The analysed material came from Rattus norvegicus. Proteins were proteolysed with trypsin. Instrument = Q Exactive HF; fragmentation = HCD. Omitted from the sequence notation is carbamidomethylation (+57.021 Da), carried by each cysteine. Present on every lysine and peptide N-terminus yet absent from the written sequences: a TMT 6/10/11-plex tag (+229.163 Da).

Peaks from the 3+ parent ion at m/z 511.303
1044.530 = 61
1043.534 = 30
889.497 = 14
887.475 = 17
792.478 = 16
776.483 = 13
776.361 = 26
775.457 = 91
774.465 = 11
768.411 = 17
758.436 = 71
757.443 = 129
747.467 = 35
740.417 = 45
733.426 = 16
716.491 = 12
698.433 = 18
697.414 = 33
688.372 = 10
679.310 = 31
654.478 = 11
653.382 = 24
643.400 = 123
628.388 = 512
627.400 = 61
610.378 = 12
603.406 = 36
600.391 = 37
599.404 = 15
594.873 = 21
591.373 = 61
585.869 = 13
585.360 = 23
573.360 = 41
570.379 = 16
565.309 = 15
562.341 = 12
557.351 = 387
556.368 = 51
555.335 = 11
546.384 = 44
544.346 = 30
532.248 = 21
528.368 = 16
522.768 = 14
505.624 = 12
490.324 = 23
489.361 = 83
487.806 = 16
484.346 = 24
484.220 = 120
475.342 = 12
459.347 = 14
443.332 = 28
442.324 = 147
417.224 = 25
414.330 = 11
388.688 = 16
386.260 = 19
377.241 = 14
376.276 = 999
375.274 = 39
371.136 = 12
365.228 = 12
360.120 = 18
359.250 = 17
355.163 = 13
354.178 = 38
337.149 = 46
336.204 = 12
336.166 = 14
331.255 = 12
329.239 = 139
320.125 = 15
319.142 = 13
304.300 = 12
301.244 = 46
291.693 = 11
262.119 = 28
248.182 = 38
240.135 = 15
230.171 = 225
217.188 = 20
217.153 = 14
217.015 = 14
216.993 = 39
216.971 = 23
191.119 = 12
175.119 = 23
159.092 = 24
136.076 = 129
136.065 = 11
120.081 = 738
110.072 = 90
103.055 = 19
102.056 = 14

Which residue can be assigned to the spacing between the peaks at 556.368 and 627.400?
Difference 71.032, in line with alanine (A) (residue mass 71.037).

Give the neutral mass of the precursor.
1530.887 Da, found by subtracting 1.00728 from the m/z and multiplying the difference by 3.

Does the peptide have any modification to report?
Yes, the peptide is modified: dehydration on D7.

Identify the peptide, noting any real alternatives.
VINAFDD(-h2o)GLK (prob. 0.90)

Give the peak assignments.
376.28: y1+
120.08: imm. F
230.17: tag ion
442.32: b2+
329.24: b1+
757.44: b5-NH3+
643.40: y4+
489.36: y2+
758.44: y5+
627.40: b4+
556.37: b3+
301.24: a1+
740.42: y5-H2O+
546.38: y3+
1043.53: b8+
360.12: int FDD(-h2o)
887.48: y6-H2O+
359.25: y1-NH3+
528.37: a3+
889.50: b6+
505.62: p-NH3+++
610.38: b4-NH3+
414.33: a2+
774.47: b5+

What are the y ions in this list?
y1, y2, y3, y4 and y5.

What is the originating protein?
Globin a1 (Hbb-b1, Q62669), residues 68 to 77 (shared; other genes: 3).

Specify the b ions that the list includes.
b1, b2, b3, b4, b5, b6 and b8.